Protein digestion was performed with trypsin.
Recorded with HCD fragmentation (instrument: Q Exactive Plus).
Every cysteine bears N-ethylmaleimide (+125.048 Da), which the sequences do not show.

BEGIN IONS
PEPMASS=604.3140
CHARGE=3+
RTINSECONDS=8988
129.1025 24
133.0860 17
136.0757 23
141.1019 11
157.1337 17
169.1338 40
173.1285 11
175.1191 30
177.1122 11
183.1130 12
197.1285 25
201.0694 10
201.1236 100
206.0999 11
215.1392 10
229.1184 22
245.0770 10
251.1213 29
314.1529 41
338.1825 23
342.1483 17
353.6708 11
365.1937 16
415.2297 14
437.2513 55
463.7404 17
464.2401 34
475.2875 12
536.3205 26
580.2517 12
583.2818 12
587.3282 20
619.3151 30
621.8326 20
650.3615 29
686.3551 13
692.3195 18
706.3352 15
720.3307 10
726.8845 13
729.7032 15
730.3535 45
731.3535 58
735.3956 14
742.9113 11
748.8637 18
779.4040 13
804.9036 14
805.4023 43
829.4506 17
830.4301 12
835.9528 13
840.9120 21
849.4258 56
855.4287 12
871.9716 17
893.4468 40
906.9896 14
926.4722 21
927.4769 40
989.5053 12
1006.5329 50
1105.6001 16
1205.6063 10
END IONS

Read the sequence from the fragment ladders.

The 3+ precursor ion, m/z 604.3140, has neutral mass 1809.920 Da.

The y-ion series, read from the C-terminus, with a start of 19.018 (water plus a proton):
y1 175.1191: +156.1013 = R
y2 338.1825: +163.0634 = Y
y3 437.2513: +99.0688 = V
y4 536.3205: +99.0692 = V
y5 650.3615: +114.0410 = N
y6 779.4040: +129.0425 = E
y7 893.4468: +114.0428 = N
y8 1006.5329: +113.0861 = L/I
y9 1105.6001: +99.0672 = V
Beyond the last y ion, up to the whole peptide (MH+): 705.33 = a gap that this step does not resolve

Beginning at a proton (1.007), read the b ions from the N-terminus:
b2 342.1483: +341.1410 = a gap that may be C(+125.05) + L/I (this step gives no order)
b ion 706.3352: +364.1869 = a gap that this step does not resolve
b ion 805.4023: +99.0671 = V

Putting the steps together: <gap 341.1410><gap 364.1869>VLNENVVYR. This is not a full sequence. Any L could be I.

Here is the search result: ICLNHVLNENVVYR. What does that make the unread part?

The gap of 341.1410 is IC[+125.0477], calculated 341.141.
The gap of 364.1869 is LNH, calculated 364.186.
The whole peptide comes to 1809.920 Da, against 1809.920 measured.

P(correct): 0.99
Fragment matches:
y1 175.12
y2 338.18
y3 437.25
y4 536.32
y5 650.36
y6 779.40
y7 893.45
y8 1006.53
y9 1105.60
y10^2 621.83
y12^2 735.40
y13^2 849.43
b2 342.15
b5 706.34
b5^2 353.67
b6 805.40
y8-NH3 989.51
y12-NH3^2 726.88
y13-NH3^2 840.91
a2 314.15
internal LNH 365.19
immonium Y 136.08